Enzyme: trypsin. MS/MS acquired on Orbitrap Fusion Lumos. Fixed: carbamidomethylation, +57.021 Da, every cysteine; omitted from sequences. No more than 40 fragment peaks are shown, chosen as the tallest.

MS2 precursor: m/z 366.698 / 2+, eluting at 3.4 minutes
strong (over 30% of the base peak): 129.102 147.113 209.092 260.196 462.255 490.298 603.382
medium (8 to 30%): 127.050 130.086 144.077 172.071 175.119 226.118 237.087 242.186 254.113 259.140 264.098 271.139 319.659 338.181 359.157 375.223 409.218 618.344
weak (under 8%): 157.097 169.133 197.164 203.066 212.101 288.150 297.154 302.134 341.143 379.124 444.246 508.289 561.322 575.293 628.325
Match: NGVSDIK, 99%
Chemical formula: C30H53N9O12 | Monoisotopic mass: 731.3814 Da | Share of listed intensity explained: 61% | Bonds covered: 6 of 6 | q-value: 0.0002 | Stretches of unproven order: none
Peak assignments: y1-H2O at 129.10, y1-NH3 at 130.09, a2 at 144.08, y1 at 147.11, internal GV at 157.10, b2 at 172.07, internal SD at 203.07, y2-H2O at 242.19, b3-NH3 at 254.11, y2 at 260.20, b3 at 271.14, internal VSD at 302.13, b4-NH3 at 341.14, internal GVSD at 359.16, y3 at 375.22, y4-H2O at 444.25, y4 at 462.26, y5 at 561.32, y6 at 618.34